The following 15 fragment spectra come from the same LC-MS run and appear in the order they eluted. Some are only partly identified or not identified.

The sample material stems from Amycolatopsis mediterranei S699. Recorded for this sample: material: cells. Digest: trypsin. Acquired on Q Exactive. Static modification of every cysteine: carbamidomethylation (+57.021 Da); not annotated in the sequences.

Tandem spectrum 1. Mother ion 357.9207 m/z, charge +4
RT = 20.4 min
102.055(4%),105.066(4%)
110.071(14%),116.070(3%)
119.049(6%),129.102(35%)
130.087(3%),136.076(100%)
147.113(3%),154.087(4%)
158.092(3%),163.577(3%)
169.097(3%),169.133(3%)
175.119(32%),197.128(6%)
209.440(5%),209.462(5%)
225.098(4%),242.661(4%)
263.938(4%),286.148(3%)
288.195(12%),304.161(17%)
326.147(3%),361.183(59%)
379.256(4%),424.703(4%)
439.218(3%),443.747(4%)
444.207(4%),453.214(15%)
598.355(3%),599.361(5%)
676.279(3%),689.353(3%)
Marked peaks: 175.119 (y1), 304.161 (y2), 361.183 (y3), 424.703 (b8(2+)), 453.214 (b9(2+)), 158.092 (y1-17), 286.148 (y2-18), 444.207 (b9-18(2+)), 225.098 (internal HS), 102.055 (immonium E), 110.071 (immonium H), 136.076 (immonium Y)
Best match: TKHSHAEGGYGER
Probability: 90%
Modifications: none; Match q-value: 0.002

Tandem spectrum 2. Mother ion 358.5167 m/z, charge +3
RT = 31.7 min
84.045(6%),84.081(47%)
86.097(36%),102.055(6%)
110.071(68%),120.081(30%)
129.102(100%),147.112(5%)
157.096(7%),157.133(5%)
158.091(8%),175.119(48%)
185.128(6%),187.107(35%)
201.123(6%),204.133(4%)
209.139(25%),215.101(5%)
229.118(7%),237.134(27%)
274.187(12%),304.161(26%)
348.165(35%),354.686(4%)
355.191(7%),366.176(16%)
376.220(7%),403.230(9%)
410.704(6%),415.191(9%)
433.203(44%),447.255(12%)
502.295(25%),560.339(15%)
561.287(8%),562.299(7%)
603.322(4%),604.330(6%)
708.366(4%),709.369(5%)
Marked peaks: 175.119 (y1), 304.161 (y2), 433.203 (y3), 708.366 (y5), 354.686 (y5(2+)), 237.134 (b2), 366.176 (b3), 158.091 (y1-17), 415.191 (y3-18), 348.165 (b3-18), 209.139 (a2), 201.123 (internal VE-28), 229.118 (internal VE), 84.045 (immonium E-18), 84.081 (immonium K-17), 102.055 (immonium E), 110.071 (immonium H), 120.081 (immonium F)
Best match: HVEFKEER
Probability: 99%
Modifications: none; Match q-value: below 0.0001

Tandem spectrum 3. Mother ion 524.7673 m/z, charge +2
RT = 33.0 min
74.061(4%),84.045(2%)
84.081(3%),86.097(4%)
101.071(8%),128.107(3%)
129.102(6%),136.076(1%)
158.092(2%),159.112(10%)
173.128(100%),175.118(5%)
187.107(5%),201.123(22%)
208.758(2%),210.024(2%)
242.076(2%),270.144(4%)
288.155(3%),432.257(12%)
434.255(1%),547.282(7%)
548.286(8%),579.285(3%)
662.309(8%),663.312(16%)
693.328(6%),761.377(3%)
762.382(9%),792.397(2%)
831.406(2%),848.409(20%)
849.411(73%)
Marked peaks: 175.118 (y1), 432.257 (y4), 547.282 (y5), 662.309 (y6), 761.377 (y7), 848.409 (y8), 201.123 (b2), 288.155 (b3), 158.092 (y1-17), 270.144 (b3-18), 74.061 (a1), 173.128 (a2), 159.112 (internal VS-28), 187.107 (internal VS)
Best match: TVSVDDTGVR
Probability: 99%
Modifications: none; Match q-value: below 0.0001

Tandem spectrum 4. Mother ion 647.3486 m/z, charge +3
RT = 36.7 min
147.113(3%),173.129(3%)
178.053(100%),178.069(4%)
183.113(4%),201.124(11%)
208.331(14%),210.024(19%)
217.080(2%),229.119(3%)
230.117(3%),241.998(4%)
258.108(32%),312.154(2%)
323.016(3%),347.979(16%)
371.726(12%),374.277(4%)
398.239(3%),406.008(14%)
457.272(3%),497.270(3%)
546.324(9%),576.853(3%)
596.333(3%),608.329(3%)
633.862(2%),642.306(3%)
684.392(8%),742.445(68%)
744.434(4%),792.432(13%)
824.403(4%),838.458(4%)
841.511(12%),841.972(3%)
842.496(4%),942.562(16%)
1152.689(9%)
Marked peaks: 147.113 (y1), 374.277 (y3), 546.324 (y5), 742.445 (y7), 371.726 (y7(2+)), 841.511 (y8), 942.562 (y9), 1152.689 (y11), 576.853 (y11(2+)), 684.392 (y14(2+)), 792.432 (y16(2+)), 841.972 (y17(2+)), 258.108 (b3), 230.117 (a3), 173.129 (internal VT-28), 183.113 (internal VT-18), 201.124 (internal VT), 217.080 (internal TD), 229.119 (internal EV), 497.270 (internal PVGDK)
Best match: GAEVTDTGGPITVPVGDKVK
Probability: 99%
Modifications: none; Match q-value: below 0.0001

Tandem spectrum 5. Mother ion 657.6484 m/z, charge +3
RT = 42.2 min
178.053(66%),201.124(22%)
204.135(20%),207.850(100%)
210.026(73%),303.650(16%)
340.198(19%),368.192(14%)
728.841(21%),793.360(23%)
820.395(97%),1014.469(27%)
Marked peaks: 204.135 (y2), 820.395 (y7), 728.841 (y13(2+)), 793.360 (y14(2+)), 1014.469 (b11), 368.192 (b5-18), 201.124 (internal TV)
Best match: AGGTVEVDEVGHPWFGEGK
Probability: 90%
Modifications: none; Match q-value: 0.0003

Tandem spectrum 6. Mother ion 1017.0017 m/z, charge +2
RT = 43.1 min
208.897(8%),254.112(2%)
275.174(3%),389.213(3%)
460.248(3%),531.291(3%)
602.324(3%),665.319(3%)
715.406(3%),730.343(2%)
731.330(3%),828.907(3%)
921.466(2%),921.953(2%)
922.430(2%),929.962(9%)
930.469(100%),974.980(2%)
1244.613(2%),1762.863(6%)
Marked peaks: 275.174 (y3), 389.213 (y4), 460.248 (y5), 531.291 (y6), 602.324 (y7), 715.406 (y8), 1244.613 (y14), 929.962 (y20(2+)), 921.466 (y20-17(2+)), 254.112 (b3-18)
Best match: SSPPGYSLDSANAALAAANAGK
Probability: 90%
Modifications: none; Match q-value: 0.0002

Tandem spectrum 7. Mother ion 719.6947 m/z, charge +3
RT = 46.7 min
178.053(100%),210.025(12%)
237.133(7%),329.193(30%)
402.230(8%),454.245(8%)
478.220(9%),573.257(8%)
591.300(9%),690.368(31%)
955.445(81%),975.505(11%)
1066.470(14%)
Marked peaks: 329.193 (y3), 955.445 (y9), 478.220 (y9(2+)), 237.133 (b2), 591.300 (b5), 690.368 (b6), 402.230 (b7(2+)), 975.505 (b9), 1066.470 (y10-17), 454.245 (internal VPAW)
Best match: HVPAWVLGDVQPAEDVDGPR
Probability: 90%
Modifications: none; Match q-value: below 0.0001

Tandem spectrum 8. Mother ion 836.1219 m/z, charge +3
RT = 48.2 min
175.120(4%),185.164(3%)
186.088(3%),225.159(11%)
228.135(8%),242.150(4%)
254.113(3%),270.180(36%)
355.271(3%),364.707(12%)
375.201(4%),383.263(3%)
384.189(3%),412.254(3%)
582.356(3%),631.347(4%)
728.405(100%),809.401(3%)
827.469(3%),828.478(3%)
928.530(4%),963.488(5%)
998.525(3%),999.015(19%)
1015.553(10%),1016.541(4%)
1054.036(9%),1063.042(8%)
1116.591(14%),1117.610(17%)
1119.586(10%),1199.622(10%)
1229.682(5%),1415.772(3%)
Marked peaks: 175.120 (y1), 631.347 (y6), 728.405 (y7), 364.707 (y7(2+)), 827.469 (y8), 928.530 (y9), 1015.553 (y10), 1116.591 (y11), 1229.682 (y12), 1415.772 (y13), 998.525 (y19(2+)), 270.180 (b3), 383.263 (b4), 582.356 (b6), 1054.036 (y20-17(2+)), 355.271 (a4), 242.150 (internal IQ), 384.189 (internal PSAQ), 412.254 (internal AVIQ), 828.478 (y8 isotope)
Best match: VAVIQATVGDHWLTSTVPSAQAVR
Probability: 99%
Modifications: none; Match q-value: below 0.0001

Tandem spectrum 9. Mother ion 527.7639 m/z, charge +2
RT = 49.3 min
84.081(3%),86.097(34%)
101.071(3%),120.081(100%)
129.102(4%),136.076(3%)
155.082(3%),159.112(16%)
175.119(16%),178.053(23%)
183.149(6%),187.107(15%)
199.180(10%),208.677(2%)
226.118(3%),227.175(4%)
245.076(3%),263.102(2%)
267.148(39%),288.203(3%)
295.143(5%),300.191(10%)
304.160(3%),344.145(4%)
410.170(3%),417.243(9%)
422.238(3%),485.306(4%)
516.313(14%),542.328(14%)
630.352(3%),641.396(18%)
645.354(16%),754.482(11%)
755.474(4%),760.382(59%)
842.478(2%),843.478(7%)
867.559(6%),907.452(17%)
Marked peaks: 175.119 (y1), 304.160 (y2), 417.243 (y3), 516.313 (y4), 645.354 (y5), 760.382 (y6), 907.452 (y7), 295.143 (b2), 410.170 (b3), 267.148 (a2), 245.076 (internal DE), 263.102 (internal FD), 344.145 (internal DEV), 86.097 (immonium L/I), 120.081 (immonium F)
Best match: FFDEVIER
Probability: 99%
Modifications: none; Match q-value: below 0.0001
Probably co-isolated: SVIIVGPQLK, 2+, precursor 527.34. Ions: 187.107 (b2), 300.191 (b3), 485.306 (y4), 542.328 (y5), 641.396 (y6), 754.482 (y7), 867.559 (y8)

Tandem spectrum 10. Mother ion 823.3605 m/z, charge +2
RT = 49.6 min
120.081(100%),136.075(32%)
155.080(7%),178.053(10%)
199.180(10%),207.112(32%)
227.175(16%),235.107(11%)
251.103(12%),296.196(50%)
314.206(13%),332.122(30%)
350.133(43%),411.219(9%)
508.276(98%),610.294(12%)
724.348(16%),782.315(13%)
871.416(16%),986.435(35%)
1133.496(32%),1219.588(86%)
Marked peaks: 411.219 (y3), 508.276 (y4), 724.348 (y6), 871.416 (y7), 986.435 (y8), 235.107 (b2), 350.133 (b3), 332.122 (b3-18), 207.112 (a2), 120.081 (immonium F), 136.075 (immonium Y)
Best match: FSDYFDFSEPYTK
Probability: 99%
Modifications: none; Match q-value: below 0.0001

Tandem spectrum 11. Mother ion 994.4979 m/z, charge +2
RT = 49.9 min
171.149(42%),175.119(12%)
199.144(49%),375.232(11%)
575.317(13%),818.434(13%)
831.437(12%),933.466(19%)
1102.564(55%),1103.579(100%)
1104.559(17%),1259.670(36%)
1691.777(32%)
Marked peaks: 175.119 (y1), 375.232 (y3), 575.317 (y5), 1102.564 (y10), 199.144 (b2), 171.149 (a2)
Best match: VVVDSDDGVGLDEIAEISR
Probability: 90%
Modifications: none; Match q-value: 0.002

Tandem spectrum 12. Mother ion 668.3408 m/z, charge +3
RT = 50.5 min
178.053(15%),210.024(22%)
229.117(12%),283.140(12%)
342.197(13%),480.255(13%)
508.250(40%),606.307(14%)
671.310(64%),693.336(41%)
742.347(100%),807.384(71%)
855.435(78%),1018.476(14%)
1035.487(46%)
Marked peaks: 606.307 (y6), 693.336 (y7), 807.384 (y8), 1035.487 (y10), 508.250 (b5), 671.310 (b6), 742.347 (b7), 855.435 (b8), 1018.476 (y10-17), 480.255 (a5), 229.117 (internal LD)
Best match: HAEGIYALLDLNSSSDAVK
Probability: 90%
Modifications: none; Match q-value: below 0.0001

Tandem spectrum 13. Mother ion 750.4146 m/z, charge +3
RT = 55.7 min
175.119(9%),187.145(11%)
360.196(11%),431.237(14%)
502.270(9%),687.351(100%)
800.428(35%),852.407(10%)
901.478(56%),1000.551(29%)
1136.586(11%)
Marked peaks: 175.119 (y1), 360.196 (y3), 431.237 (y4), 502.270 (y5), 687.351 (y7), 800.428 (y8), 901.478 (y9), 1000.551 (y10), 1136.586 (b12), 852.407 (b9-17)
Best match: VANDAGELVGPLIVTIGQAAGQR
Probability: 90%
Modifications: none; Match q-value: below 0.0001

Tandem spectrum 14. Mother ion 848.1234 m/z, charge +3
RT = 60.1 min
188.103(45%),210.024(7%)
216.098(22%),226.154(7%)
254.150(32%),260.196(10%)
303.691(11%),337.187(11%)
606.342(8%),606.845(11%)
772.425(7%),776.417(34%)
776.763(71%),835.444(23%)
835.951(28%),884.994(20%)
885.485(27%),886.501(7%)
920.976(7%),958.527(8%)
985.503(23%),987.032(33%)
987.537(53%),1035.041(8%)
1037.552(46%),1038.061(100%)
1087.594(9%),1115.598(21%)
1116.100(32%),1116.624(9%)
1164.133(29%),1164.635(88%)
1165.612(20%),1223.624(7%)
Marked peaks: 260.196 (y2), 835.444 (y16(2+)), 884.994 (y17(2+)), 958.527 (y18(2+)), 987.032 (y19(2+)), 1037.552 (y20(2+)), 1115.598 (y22(2+)), 1164.133 (y23(2+)), 776.417 (y23(3+)), 216.098 (b2), 920.976 (b19(2+)), 188.103 (a2), 254.150 (internal PGV), 835.951 (y16(2+) isotope), 987.537 (y19(2+) isotope), 1038.061 (y20(2+) isotope), 1116.100 (y22(2+) isotope)
Best match: NTPGVTGFVGATSRPSPLTVDEVLK
Probability: 90%
Modifications: none; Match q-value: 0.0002

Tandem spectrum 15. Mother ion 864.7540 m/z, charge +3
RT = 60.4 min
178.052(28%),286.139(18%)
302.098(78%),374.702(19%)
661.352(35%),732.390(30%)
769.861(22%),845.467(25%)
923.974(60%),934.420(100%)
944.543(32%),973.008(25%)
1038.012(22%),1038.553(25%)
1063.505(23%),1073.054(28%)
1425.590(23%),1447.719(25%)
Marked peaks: 934.420 (y8), 302.098 (b3), 286.139 (internal VAD)
Best match: ADDFAEVADVIAEALKPDFDDAVR
Probability: 60%